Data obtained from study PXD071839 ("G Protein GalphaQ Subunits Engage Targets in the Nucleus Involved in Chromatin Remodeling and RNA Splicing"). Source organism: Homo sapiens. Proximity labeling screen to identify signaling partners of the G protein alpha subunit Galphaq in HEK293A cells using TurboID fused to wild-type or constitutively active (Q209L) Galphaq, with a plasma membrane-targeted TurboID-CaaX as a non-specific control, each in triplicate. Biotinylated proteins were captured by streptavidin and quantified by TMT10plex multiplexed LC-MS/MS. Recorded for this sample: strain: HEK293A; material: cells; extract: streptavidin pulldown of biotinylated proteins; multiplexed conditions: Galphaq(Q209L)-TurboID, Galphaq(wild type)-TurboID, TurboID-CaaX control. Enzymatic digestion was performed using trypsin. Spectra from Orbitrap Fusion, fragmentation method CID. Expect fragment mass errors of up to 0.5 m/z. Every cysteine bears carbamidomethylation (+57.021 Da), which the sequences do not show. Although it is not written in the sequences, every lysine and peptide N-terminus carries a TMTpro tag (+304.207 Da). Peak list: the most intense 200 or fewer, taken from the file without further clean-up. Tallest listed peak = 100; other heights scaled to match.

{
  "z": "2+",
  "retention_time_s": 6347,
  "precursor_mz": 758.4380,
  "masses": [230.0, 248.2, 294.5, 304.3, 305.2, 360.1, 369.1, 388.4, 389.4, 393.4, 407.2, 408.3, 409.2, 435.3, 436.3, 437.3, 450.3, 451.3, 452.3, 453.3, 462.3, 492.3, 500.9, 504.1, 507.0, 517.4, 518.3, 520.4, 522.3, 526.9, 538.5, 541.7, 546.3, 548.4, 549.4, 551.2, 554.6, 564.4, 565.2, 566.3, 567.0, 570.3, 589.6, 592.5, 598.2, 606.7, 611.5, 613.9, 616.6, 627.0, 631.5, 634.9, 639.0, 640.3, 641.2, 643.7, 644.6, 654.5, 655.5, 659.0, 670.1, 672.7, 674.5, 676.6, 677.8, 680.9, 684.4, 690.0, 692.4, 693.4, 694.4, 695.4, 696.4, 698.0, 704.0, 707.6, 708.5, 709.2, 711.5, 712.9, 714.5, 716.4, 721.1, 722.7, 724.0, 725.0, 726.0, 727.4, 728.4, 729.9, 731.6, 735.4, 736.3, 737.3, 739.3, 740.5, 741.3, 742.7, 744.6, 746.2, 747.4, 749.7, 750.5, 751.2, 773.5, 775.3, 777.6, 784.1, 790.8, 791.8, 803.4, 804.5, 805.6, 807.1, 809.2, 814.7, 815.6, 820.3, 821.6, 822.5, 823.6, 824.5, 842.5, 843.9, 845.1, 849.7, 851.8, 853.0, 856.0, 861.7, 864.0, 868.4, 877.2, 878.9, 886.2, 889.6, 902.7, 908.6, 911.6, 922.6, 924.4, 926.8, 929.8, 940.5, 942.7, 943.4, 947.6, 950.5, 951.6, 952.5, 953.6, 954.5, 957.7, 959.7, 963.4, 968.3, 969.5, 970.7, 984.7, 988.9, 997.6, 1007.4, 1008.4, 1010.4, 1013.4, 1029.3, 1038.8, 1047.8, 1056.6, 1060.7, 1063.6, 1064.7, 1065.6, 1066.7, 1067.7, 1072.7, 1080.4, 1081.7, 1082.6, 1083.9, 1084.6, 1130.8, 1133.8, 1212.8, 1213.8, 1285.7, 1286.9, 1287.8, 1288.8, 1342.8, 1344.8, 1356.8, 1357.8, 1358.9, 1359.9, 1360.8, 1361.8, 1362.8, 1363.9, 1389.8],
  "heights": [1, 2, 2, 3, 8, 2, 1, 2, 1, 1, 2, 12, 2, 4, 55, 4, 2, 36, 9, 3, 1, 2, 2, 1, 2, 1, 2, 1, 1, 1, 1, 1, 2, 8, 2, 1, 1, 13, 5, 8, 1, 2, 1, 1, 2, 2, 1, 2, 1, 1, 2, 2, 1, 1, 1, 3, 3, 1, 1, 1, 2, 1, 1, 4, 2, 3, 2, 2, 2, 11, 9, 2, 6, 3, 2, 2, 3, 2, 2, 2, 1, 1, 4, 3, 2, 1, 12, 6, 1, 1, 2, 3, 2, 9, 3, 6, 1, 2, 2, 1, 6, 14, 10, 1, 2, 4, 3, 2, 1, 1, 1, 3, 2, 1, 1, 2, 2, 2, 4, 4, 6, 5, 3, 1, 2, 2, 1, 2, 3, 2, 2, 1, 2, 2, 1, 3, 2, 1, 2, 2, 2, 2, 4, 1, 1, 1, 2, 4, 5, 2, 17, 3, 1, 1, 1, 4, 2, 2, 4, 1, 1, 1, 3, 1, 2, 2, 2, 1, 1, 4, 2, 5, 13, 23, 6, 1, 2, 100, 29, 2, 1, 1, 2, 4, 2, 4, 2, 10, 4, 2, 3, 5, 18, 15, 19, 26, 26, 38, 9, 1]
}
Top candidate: QIFQEDK
Estimated confidence: near certain
Elemental formula: C56[13C]14H112N12[15N]4O20; Calculated monoisotopic mass: 1514.8590 Da; Precursor error: +1.6 ppm; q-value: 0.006; From protein: FH1/FH2 domain-containing protein 1 (FHOD1, Q9Y613); Species: Homo sapiens; Measured neutral mass: 1514.861 Da; Residues whose order the peaks leave open: Q1-I2
Peak annotations:
  451.3 y1
  452.3 y1 M+1
  548.4 y2-H2O
  566.3 y2
  693.4 b3
  749.7 precursor-H2O++
  804.5 b4-NH3
  805.6 b4-NH3 M+1
  821.6 b4
  950.5 b5
  953.6 y5-NH3
  954.5 y5-NH3 M+1
  970.7 y5
  1065.6 b6
  1066.7 y6-NH3
  1067.7 y6-NH3 M+1